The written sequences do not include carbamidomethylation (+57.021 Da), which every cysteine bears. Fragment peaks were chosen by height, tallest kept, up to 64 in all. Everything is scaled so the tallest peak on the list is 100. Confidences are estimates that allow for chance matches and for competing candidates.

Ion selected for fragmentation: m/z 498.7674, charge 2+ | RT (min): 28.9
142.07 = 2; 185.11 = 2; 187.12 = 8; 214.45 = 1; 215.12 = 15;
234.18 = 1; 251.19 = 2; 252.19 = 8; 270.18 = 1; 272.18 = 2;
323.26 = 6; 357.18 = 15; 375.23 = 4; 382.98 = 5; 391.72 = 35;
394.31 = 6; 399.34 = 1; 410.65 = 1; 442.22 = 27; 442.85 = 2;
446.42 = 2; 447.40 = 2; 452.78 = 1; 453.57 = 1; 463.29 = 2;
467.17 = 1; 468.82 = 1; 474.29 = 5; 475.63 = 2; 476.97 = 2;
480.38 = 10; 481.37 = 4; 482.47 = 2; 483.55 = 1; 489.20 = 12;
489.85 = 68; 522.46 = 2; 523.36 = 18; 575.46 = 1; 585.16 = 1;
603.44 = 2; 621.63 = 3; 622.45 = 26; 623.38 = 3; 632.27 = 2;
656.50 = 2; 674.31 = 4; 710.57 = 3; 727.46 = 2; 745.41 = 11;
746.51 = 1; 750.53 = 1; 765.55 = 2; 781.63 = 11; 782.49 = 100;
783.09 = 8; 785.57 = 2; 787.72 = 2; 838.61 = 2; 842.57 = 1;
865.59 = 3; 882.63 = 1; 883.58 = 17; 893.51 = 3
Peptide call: ITCVEAAPK(+8.01)
Confidence in the match: moderate, 80%
Competing matches: LTCVEAAPK(+8.01) (very low, 15%)
Assignments, taking the likeliest candidate:
187.12,a2
215.12,b2
252.19,y2
323.26,y3
357.18,b3-H2O
375.23,b3
391.72,y7++
394.31,y4
442.22,y8++
474.29,b4
489.85,precursor-H2O++
523.36,y5
622.45,y6
623.38,y6 13C
674.31,b6
727.46,b7-H2O
745.41,b7
746.51,b7 13C
782.49,y7
865.59,y8-H2O
883.58,y8

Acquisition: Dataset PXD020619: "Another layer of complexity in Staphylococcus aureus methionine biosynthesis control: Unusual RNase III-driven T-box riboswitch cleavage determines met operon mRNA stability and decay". Sample species: Staphylococcus aureus subsp. aureus str. Newman. The protein sample was treated with trypsin for digestion. Fragmentation: CID. Low-resolution MS/MS; allow 0.5 m/z on fragment masses.